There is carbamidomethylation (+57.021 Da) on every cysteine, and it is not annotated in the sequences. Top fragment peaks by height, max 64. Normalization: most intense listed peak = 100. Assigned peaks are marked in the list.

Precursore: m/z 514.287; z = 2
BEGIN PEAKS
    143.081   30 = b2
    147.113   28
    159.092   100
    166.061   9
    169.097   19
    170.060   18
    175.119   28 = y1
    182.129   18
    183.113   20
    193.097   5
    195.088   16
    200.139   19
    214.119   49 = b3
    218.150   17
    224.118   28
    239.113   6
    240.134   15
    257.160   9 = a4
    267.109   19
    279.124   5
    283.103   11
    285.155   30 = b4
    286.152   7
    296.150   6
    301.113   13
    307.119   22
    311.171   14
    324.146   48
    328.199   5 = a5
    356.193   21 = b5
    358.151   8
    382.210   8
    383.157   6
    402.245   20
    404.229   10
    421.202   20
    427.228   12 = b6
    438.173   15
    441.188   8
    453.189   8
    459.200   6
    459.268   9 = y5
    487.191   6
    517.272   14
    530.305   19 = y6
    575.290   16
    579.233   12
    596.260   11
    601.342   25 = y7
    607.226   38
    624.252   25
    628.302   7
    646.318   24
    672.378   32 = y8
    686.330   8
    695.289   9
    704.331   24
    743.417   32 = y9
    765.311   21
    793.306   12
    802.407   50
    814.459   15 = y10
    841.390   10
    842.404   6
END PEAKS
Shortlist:
#1 AAAAAAAAAAAAR | confident
Mods: none; Molecular formula: C42H74N16O14; Theoretical neutral mass: 1026.5570 Da; Share of listed intensity explained: 27%; Bond coverage: 8 of 12; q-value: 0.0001; Source protein: Orotidine 5'-phosphate decarboxylase (MMYC01_201197, A0A175VS03); Location: 186-198; Neutral mass: 1026.559 Da
Probably mixed in: WHEGNWAK/2 at m/z 514.24, with y1 at 147.113; y2 at 218.150; b2 at 324.146; y3 at 404.229; b3 at 453.189; y5 at 575.290; b5 at 624.252; y7 at 841.390

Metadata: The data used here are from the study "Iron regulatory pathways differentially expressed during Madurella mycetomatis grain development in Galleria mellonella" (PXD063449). In terms of species, the sample is from Madurella mycetomatis. Sample details: strain: MM55; material: mycelia; treatment: iron limitation; time: 7 days; medium: iron-deplete yeast nitrogen base with glucose and glutamine, pH 6.5; extract: SDS lysate, FASP tryptic digest. The digest was prepared with trypsin. Fragmentation was carried out by HCD, with Q Exactive as the instrument.